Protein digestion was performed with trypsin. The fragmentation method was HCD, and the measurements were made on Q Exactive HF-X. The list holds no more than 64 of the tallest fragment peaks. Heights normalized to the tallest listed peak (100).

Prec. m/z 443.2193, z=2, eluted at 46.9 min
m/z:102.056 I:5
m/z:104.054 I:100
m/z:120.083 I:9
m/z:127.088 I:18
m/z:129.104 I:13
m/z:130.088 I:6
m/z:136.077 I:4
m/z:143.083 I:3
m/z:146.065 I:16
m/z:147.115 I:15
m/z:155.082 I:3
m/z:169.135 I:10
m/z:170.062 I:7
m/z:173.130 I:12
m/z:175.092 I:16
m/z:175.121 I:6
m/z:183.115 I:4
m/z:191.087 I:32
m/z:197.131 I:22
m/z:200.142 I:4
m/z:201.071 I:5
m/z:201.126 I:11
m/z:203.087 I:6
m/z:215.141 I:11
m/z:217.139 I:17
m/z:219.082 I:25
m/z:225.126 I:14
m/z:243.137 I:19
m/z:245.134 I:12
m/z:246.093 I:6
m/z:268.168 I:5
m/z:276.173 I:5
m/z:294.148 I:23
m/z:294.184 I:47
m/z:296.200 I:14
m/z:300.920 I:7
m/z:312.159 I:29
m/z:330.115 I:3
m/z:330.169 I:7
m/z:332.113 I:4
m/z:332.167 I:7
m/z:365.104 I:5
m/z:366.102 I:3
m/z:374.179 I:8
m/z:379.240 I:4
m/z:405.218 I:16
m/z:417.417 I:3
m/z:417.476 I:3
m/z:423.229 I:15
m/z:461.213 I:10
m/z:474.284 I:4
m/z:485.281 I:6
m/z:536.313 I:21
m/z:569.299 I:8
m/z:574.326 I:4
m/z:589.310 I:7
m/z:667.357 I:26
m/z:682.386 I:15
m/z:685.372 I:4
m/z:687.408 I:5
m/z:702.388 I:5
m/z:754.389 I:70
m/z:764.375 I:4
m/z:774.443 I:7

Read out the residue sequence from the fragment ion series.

The precursor has m/z 443.2193 and charge 2+, which gives a neutral mass of 884.424 Da.

From the C-terminus, the y series, with water plus one proton (19.018) as its origin:
y1 147.115: +128.097 = K
y2 294.184: +147.069 = F
y3 423.229: +129.045 = E
y4 536.313: +113.084 = L/I
y5 667.357: +131.044 = M
y6 754.389: +87.032 = S
Gap between the last y ion and the whole peptide (MH+): 131.04 = M

The peptide that matches is MSMIEFK, with a calculated mass of 884.414 Da. Telling L from I takes more than these masses.

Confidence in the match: near certain
Labelled peaks: {"imm(M)": 104.054, "y6": 754.389, "y2": 294.184, "a2": 191.087, "y5": 667.357, "b2": 219.082, "y4": 536.313, "internal IE": 243.137, "internal MI-CO": 217.139, "y3-H2O": 405.218, "y1": 147.115, "y3": 423.229, "internal IE-H2O": 225.126, "y1-H2O": 129.104, "internal MI": 245.134, "internal IE-CO": 215.141, "internal SMIE": 461.213, "imm(F)": 120.083, "internal MIE": 374.179, "internal SMI": 332.167, "y1-NH3": 130.088, "b2-H2O": 201.071, "imm(E)": 102.056, "y2-H2O": 276.173, "b3-H2O": 332.113}